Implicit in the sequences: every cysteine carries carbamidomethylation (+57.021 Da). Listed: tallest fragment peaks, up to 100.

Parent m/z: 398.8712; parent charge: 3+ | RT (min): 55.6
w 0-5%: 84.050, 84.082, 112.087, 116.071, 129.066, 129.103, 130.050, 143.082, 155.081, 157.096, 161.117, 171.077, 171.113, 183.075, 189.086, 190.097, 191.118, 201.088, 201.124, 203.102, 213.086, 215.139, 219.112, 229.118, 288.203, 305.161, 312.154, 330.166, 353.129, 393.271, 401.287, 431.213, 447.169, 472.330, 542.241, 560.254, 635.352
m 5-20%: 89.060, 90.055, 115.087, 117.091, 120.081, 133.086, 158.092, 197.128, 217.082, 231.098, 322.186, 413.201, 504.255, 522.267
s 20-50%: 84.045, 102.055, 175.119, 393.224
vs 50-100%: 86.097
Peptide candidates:
1. TDITELEAFR - firm, 99%
Monoisotopic mass: 1193.5928 Da | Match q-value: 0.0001 | From protein: Dihydrolipoyllysine-residue acetyltransferase component of pyruvate dehydrogenase complex (aceF, P06959) | Location: 432-441 | Organism: Escherichia coli | Order not fixed by the main ion series: T1-D2
Assigned peaks: 84.045: Imm-E-H2O, 86.097: Imm-L/I, 102.055: Imm-E, 112.087: Imm-R-NH3, 120.081: Imm-F, 158.092: y1-NH3, 175.119: y1, 183.075: internal EA-H2O, 189.086: a2, 191.118: internal AF-CO, 197.128: internal IT-H2O, 201.088: internal EA, 201.124: internal DI-CO, 203.102: internal TE-CO, 213.086: internal TE-H2O, 215.139: internal IT, 217.082: b2, 219.112: internal AF, 229.118: internal DI, 231.098: internal TE, 305.161: y2-NH3, 312.154: b3-H2O, 322.186: y2, 330.166: b3, 393.224: y3, 413.201: b4-H2O, 431.213: b4, 504.255: y4-H2O, 522.267: y4, 542.241: b5-H2O, 560.254: b5, 635.352: y5

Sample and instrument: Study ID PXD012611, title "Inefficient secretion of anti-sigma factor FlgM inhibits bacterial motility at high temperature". Sample organism: Escherichia coli. Protein cleavage by trypsin. MS/MS acquired on Q Exactive.